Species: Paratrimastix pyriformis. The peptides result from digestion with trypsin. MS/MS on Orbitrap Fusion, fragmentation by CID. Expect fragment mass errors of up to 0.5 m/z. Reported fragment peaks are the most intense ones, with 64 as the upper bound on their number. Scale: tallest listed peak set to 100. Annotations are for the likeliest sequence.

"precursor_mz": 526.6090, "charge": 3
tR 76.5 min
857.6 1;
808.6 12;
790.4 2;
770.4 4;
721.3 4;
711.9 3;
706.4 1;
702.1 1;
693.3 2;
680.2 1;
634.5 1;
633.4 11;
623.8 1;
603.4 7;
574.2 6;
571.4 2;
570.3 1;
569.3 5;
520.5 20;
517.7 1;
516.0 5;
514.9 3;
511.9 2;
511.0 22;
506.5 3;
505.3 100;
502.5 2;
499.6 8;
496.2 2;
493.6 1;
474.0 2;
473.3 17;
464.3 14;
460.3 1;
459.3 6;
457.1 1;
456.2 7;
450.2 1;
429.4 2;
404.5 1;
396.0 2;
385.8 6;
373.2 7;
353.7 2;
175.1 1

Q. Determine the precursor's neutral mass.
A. It comes to 1576.805 Da, via (m/z − 1.00728) × 3.

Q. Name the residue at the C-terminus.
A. The residue is arginine (R).

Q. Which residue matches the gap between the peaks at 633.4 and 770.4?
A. They sit 137.0 apart, and that matches histidine (H) (residue mass 137.1).

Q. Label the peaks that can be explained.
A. 373.2 [y3 +PTR]; 633.4 [y5 +IM[+15.9949]]; 770.4 [y6 +H]; 385.8 [y6(2+)]; 429.4 [y7(2+) +S]; 574.2 [b3 +[+229.1629]-MVN]; 721.3 [b4 +F]; 808.6 [b5 +S]; 473.3 [b6(2+) +H]; 603.4 [b8(2+) +IM[+15.9949]]; 790.4 [b5-18]; 464.3 [b6-18(2+)]; 634.5 [y5 iso1]

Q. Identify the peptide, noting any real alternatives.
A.
* [+229.1629]-MVNFSHIM[+15.9949]PTR - almost certain, 99%

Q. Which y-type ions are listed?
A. y3, y5, y6 and y7.